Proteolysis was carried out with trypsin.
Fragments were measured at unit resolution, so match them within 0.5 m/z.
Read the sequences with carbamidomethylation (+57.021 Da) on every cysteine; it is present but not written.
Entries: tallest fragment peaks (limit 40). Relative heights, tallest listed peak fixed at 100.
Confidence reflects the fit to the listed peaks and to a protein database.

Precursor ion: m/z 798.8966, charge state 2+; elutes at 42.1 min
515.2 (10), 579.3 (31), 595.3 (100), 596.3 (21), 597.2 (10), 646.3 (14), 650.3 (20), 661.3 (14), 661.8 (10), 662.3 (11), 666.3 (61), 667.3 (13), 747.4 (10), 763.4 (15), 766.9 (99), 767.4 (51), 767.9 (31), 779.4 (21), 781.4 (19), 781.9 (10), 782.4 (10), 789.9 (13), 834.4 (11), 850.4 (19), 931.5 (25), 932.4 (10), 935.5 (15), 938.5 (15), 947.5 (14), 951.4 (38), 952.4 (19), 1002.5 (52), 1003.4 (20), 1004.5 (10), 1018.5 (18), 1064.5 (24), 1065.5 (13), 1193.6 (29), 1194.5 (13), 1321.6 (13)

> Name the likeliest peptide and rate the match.
M(+15.99)QKEITSLAPSTM(+15.99)K
Posterior probability: 98%
Next best: -

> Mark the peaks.
y5	579.3
y6	650.3
y7	763.4
y8	850.4
y9	951.4
y10	1064.5
y11	1193.6
y12	1321.6
y12++	661.3
b5	646.3
b6	747.4
b7	834.4
b8	947.5
b9	1018.5
b4-H2O	515.2
p-H2O++	789.9
y9 isotope	952.4
y10 isotope	1065.5
y11 isotope	1194.5

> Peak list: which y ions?
y5, y6, y7, y8, y9, y10, y11 and y12.

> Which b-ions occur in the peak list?
b5, b6, b7, b8 and b9.